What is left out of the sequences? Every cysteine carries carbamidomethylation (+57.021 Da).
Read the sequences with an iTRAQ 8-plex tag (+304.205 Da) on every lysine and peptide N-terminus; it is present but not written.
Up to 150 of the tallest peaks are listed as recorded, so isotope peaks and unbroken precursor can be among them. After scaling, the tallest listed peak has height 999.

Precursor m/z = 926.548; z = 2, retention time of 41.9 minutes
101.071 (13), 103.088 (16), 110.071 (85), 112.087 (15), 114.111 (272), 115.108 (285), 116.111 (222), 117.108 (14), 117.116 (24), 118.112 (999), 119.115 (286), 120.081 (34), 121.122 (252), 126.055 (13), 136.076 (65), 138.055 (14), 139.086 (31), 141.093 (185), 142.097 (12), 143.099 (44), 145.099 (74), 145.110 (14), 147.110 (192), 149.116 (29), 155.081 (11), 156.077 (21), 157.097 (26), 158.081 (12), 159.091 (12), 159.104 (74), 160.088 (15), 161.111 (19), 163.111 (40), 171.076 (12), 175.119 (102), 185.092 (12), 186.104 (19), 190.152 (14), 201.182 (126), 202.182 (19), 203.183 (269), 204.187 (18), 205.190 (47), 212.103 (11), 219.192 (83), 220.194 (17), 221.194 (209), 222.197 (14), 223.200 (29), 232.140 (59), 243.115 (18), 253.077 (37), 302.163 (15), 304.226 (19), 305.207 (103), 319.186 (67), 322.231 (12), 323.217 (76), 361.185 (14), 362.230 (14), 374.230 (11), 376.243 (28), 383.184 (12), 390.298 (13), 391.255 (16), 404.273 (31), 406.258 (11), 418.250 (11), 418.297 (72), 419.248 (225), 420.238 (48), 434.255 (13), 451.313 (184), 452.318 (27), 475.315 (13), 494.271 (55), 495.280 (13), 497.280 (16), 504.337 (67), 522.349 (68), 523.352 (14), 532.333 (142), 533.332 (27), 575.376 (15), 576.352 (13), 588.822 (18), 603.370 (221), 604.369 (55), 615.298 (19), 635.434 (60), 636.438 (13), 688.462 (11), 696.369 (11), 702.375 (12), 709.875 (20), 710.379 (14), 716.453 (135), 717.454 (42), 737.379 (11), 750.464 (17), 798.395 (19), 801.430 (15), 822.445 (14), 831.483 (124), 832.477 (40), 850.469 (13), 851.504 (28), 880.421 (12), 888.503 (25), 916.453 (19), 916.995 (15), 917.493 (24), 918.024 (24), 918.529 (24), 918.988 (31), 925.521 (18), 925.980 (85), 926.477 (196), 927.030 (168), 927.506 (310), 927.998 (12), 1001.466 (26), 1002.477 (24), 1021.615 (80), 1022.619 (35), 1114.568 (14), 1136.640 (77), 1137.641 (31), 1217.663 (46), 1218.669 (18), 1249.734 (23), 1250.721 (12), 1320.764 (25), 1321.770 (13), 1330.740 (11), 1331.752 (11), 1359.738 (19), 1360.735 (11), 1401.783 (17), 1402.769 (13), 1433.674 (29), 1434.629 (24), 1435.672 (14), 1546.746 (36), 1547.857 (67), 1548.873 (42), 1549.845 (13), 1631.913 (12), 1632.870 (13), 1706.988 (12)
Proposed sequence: NIAIN[+0.9840]GITDIAK (very high)
PTMs: deamidation on N5
Molecular formula: C68[13C]14H142N20[15N]2O25
Calculated monoisotopic mass: 1851.0927 Da
Matched intensity: 50%
Protein: Oplophorus-luciferin 2-monooxygenase non-catalytic subunit (C7M84_005018, A0A423TIX7)
Neutral mass: 1851.081 Da
Stretches of unproven order: none
Fragment assignments: tag reporter (114.111), tag reporter (115.108), tag reporter (116.111), tag reporter (117.108), tag reporter (117.116), tag reporter (118.112), tag reporter (119.115), tag reporter (121.122), a1+ (391.255), b1+ (419.248), y1+ (451.313), y1+ iso1 (452.318), a2+ (504.337), y2+ (522.349), y2+ iso1 (523.352), b2+ (532.333), b2+ iso1 (533.332), a3+ (575.376), b3+ (603.370), b3+ iso1 (604.369), y3+ (635.434), y3+ iso1 (636.438), a4+ (688.462), b4+ (716.453), b4+ iso1 (717.454), y4+ (750.464), b5+ (831.483), y5+ (851.504), b6+ (888.503), parent-NH3++ (918.024), parent-NH3++ iso1 (918.529), y7+ (1021.615), y7+ iso1 (1022.619), y8+ (1136.640), y8+ iso1 (1137.641), b9+ (1217.663), b9+ iso1 (1218.669), y9+ (1249.734), y10+ (1320.764), y10+ iso1 (1321.770), b10+ (1330.740), b10+ iso1 (1331.752), b11+ (1401.783)

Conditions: The sample analysed here came from Penaeus vannamei. Sample conditions: material: hepatopancreas; treatment: white spot syndrome virus infection; time: 12 h post infection. Cleaved with trypsin. For these measurements the instrument was Q Exactive HF.